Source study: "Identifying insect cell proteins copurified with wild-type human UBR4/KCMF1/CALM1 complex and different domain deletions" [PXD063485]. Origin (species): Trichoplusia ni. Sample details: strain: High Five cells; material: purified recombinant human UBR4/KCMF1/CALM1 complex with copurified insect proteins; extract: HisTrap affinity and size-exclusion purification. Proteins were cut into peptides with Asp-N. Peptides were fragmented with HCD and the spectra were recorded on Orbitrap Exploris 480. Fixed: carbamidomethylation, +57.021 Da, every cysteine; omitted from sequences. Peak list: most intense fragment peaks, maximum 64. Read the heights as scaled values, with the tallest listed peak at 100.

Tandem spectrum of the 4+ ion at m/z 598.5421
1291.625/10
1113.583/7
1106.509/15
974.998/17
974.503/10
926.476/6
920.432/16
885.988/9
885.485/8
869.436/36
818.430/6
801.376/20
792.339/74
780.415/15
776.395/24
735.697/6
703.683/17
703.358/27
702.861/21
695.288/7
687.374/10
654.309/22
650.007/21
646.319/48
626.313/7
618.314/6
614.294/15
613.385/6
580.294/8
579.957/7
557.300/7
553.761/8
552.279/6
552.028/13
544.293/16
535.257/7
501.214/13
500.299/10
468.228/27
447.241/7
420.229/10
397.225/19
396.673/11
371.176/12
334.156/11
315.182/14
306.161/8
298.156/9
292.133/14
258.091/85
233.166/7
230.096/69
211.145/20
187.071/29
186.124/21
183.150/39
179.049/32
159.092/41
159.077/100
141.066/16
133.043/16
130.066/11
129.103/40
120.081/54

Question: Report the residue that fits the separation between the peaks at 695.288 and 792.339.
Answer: Peak-to-peak difference 97.051; matches proline (P), residue mass 97.053.

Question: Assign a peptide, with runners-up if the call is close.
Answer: DAPCPIWFIGKWKPCDKLC [confident]

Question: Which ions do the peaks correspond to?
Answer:
Imm-F	120.081
Imm-C(cam)	133.043
a2	159.077
Imm-W	159.092
y1	179.049
int PI-CO	183.150
int GK	186.124
b2	187.071
int PI	211.145
int PC-CO	230.096
int PC	258.091
y2	292.133
int WF-CO	306.161
int KW	315.182
int WF	334.156
int CPI	371.176
y6²⁺	396.673
int PIW	397.225
y3	420.229
int IWF	447.241
int PCPI	468.228
int GKWK	500.299
int KPCD	501.214
y4	535.257
int PIWF	544.293
y17⁴⁺	552.028
y17⁴⁺+i	552.279
y8²⁺	553.761
y13³⁺	579.957
y13³⁺+i	580.294
int PCDKL	614.294
y10²⁺	646.319
y15³⁺	650.007
int PCPIW	654.309
y5	695.288
y11²⁺	702.861
y11²⁺+i	703.358
y17³⁺	735.697
y12²⁺	776.395
y6	792.339
int PCPIWF	801.376
y13²⁺	869.436
y7	920.432
y15²⁺	974.503
y15²⁺+i	974.998
y8	1106.509
y10	1291.625